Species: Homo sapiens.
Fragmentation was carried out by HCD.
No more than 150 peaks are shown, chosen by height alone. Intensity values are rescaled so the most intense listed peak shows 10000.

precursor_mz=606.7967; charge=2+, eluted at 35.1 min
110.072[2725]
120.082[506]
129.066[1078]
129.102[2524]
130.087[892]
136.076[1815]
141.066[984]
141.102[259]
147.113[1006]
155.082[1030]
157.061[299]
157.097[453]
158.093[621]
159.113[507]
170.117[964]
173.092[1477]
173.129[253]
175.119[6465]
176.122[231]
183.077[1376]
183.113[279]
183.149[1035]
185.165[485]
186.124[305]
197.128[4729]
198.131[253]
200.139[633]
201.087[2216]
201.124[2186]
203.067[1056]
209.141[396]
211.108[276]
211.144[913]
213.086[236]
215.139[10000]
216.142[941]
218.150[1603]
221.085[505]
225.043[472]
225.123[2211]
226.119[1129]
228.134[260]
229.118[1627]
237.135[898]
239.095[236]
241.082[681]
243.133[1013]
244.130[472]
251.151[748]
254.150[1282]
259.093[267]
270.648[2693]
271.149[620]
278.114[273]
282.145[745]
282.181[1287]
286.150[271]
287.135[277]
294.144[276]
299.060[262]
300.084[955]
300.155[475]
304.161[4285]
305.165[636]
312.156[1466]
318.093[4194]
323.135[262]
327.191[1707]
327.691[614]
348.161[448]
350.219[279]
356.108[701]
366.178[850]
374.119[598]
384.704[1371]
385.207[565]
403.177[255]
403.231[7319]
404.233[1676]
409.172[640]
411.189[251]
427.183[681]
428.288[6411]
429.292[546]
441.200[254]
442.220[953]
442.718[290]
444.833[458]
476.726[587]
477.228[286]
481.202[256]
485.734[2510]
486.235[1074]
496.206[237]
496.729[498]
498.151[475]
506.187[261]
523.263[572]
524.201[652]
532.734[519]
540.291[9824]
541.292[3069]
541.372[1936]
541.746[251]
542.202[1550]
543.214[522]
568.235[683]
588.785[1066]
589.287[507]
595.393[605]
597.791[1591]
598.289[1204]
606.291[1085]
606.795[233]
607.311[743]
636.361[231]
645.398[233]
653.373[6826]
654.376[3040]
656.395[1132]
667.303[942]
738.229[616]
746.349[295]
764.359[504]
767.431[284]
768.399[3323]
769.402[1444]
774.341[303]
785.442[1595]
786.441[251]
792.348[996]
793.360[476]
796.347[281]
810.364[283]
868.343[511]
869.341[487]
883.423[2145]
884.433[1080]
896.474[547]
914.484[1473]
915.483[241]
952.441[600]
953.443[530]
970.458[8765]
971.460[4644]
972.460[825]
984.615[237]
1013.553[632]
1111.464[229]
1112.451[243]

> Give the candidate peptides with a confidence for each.
1. ELSDDLHVER, 99%

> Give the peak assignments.
110.07 H immonium | 158.09 y1-NH3 | 173.13 internal LS-CO | 175.12 y1 | 176.12 y1 isotope | 183.11 internal LS-H2O | 201.12 internal LS | 203.07 internal SD | 209.14 internal HV-CO | 215.14 a2 | 216.14 a2 isotope | 225.12 b2-H2O | 229.12 internal DL | 237.14 internal HV | 243.13 b2 | 251.15 internal LH | 286.15 y2-H2O | 287.14 y2-NH3 | 300.08 internal SDD-H2O | 304.16 y2 | 305.17 y2 isotope | 312.16 b3-H2O | 318.09 internal SDD | 327.19 y5++ | 327.69 y5++ isotope | 350.22 internal LHV | 366.18 internal DLH | 384.70 y6++ | 385.21 y6++ isotope | 403.23 y3 | 404.23 y3 isotope | 427.18 b4-H2O | 442.22 y7++ | 442.72 y7++ isotope | 476.73 y8-H2O++ | 477.23 y8-H2O++ isotope | 481.20 internal DDLH | 485.73 y8++ | 486.24 y8++ isotope | 523.26 y4-NH3 | 540.29 y4 | 541.29 y4 isotope | 597.79 prec-H2O++ | 598.29 prec-H2O++ isotope | 606.80 prec++ | 653.37 y5 | 654.38 y5 isotope | 768.40 y6 | 769.40 y6 isotope | 792.35 b7-H2O | 810.36 b7 | 883.42 y7 | 884.43 y7 isotope | 952.44 y8-H2O | 953.44 y8-H2O isotope | 970.46 y8 | 971.46 y8 isotope | 972.46 y8 2nd isotope